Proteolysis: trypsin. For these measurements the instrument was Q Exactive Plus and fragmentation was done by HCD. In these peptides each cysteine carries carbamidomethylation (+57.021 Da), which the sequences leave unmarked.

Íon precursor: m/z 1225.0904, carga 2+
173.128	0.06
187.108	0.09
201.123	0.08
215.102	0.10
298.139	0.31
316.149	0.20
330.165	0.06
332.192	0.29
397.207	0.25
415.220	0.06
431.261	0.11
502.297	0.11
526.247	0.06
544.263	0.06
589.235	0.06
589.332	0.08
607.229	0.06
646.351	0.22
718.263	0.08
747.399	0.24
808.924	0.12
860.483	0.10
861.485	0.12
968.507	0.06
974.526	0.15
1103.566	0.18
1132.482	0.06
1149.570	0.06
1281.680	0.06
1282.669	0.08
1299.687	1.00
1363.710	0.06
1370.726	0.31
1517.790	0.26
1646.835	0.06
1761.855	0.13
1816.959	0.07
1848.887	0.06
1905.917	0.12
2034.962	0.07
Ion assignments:
332.192	y3 +GQK
431.261	y4 +V
502.297	y5 +A
589.332	y6 +S
646.351	y7 +G
747.399	y8 +T
860.483	y9 +L
974.526	y10 +N
1103.566	y11 +Q[Deamidated]
1299.687	y13 +PV
1370.726	y14 +A
1517.790	y15 +F
1646.835	y16 +E
1761.855	y17 +N[Deamidated]
1848.887	y18 +S
1905.917	y19 +G
2034.962	y20 +E
215.102	b2 +DV
316.149	b3 +T
415.220	b4 +V
544.263	b5 +E
1281.680	y13-H2O
1282.669	y13-NH3
298.139	b3-H2O
397.207	b4-H2O
526.247	b5-H2O
1132.482	b11-H2O
187.108	a2
173.128	internal VT-CO
201.123	internal VT
330.165	internal TVE
Peptide matches:
* DVTVEGSN[Deamidated]EFAPVQ[Deamidated]NLTGSAVGQK, good
Modifications: deamidation on N8 and deamidation on Q14
Monoisotopic mass: 2448.1656 Da
Mass error: +0.3 ppm
Explained intensity: 88%
Observed mass: 2448.166 Da